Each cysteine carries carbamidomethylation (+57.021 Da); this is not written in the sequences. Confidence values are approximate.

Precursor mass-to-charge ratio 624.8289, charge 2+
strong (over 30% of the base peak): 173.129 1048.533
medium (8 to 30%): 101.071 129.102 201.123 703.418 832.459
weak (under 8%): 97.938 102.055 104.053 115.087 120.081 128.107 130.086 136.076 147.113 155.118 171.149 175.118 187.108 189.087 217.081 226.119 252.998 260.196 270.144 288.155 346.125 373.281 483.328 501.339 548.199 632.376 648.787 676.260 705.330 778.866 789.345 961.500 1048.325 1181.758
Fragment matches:
imm. Q	101.07
imm. E	102.06
imm. M	104.05
y1-18	129.10
y1-17	130.09
y1	147.11
a2	173.13
internal VS	187.11
internal SE-28	189.09
b2	201.12
internal SE	217.08
y2	260.20
b3-18	270.14
b3	288.16
internal SEE	346.13
y3	373.28
y4-18	483.33
y4	501.34
y5	632.38
y6	703.42
y7	832.46
y8	961.50
y9	1048.53
Peptide call: TVSEEAMQILK
Match confidence: firm
Lower-ranked matches: nothing close
Mods: none
Molecular formula: C53H93N13O19S
Precursor mass error: +0.1 ppm
Explained intensity: 87%
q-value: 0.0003
From protein: Enoyl-CoA hydratase (NEMVEDRAFT_v1g195800, A7T5A3)
Protein positions: 289-299
Measured neutral mass: 1247.643 Da
Stretches of unproven order: T1-V2

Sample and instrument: Sample: Nematostella vectensis. Enzymatic digestion was performed using trypsin. The peptides were measured on Q Exactive. Processing: isotope clusters collapsed and converted to charge 1; other peaks left as measured.